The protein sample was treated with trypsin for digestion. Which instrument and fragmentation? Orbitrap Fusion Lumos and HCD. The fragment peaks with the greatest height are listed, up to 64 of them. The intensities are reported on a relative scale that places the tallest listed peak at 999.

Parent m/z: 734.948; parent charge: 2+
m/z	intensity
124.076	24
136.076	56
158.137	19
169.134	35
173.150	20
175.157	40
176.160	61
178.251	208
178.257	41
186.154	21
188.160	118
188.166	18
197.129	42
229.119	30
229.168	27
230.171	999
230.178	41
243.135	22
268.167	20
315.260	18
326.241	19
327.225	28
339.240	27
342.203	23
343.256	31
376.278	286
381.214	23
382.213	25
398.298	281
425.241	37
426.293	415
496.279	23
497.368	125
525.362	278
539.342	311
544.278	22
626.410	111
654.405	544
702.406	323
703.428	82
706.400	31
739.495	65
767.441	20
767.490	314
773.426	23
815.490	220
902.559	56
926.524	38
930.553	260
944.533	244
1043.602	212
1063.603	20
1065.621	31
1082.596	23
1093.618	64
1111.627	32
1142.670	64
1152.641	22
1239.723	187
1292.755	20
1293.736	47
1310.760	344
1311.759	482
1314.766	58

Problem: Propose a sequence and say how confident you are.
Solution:
  (tmt)-PVVELYYK(tmt)	99%

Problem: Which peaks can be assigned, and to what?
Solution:
imm(Y)	136.076
int(VE)	229.119
tag ion	230.171
int(EL)	243.135
b1	327.225
int(VEL)	342.203
y1	376.278
a2	398.298
b2	426.293
a3	497.368
b3	525.362
y2	539.342
a4	626.410
b4	654.405
y3	702.406
a5	739.495
b5	767.490
y4	815.490
a6	902.559
y5-18	926.524
b6	930.553
y5	944.533
y6	1043.602
a7	1065.621
b7	1093.618
y7	1142.670

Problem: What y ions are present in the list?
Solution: y1, y2, y3, y4, y5, y6 and y7.